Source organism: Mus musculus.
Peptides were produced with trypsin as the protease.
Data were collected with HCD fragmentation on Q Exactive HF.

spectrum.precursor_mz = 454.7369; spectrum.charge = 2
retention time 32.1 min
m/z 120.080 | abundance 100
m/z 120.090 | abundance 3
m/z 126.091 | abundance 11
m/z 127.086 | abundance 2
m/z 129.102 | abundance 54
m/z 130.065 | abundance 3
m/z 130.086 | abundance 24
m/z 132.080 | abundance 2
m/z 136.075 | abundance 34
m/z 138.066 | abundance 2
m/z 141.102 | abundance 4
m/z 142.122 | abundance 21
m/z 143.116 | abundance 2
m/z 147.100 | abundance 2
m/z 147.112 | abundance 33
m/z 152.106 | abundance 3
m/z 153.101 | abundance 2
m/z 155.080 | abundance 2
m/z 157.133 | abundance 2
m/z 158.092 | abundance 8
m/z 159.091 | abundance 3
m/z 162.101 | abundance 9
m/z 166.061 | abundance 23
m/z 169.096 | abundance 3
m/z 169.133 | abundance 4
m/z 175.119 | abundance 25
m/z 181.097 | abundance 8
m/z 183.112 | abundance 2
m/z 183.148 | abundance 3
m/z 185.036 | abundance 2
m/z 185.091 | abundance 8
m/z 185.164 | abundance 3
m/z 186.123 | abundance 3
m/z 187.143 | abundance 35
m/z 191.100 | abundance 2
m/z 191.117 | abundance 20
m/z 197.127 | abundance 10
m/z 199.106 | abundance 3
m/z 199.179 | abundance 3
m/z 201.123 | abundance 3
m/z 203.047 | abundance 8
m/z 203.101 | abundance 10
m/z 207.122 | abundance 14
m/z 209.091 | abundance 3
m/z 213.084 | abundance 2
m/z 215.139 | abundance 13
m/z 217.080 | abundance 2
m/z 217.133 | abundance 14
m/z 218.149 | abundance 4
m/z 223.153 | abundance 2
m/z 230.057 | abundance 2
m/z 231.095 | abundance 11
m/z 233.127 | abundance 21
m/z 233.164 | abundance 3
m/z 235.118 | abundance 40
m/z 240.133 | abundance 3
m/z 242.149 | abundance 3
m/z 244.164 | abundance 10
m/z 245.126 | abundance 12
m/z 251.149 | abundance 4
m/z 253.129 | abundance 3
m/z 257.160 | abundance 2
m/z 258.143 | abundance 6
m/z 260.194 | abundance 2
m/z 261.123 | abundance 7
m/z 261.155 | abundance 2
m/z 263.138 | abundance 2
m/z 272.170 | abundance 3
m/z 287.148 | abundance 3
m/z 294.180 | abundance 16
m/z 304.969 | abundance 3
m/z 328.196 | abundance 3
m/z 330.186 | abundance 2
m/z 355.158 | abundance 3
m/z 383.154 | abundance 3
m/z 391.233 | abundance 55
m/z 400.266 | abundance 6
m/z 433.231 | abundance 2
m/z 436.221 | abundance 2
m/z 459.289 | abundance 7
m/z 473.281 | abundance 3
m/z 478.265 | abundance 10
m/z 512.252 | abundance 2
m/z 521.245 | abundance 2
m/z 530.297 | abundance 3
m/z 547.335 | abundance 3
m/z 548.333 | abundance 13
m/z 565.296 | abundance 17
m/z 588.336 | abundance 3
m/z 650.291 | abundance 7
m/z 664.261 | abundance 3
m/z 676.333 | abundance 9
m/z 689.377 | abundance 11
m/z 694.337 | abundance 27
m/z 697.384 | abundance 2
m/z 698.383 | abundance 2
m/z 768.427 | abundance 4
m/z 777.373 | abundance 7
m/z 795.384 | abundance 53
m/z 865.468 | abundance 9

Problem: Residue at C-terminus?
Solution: It is lysine (K).

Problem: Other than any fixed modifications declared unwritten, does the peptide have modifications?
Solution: Nope.

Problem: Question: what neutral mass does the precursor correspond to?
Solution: 907.459 Da, i.e. (m/z − 1.00728) × 2.

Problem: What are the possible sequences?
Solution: ITESSPFK (99%)

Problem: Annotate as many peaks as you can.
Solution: 120.080 is imm. F | 129.102 is y1-H2O | 130.086 is y1-NH3 | 147.112 is y1 | 185.091 is internal SP | 187.143 is a2 | 197.127 is b2-H2O | 203.101 is internal TE-CO | 213.084 is internal TE-H2O | 215.139 is b2 | 217.080 is internal ES | 217.133 is internal PF-CO | 231.095 is internal TE | 245.126 is internal PF | 294.180 is y2 | 391.233 is y3 | 478.265 is y4 | 565.296 is y5 | 676.333 is y6-H2O | 694.337 is y6 | 777.373 is y7-H2O | 795.384 is y7

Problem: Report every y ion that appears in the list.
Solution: y1, y2, y3, y4, y5, y6 and y7.

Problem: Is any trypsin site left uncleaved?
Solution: No missed sites.

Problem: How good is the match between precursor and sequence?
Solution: By calculation the m/z is 454.7398, which means an error of -6.4 ppm.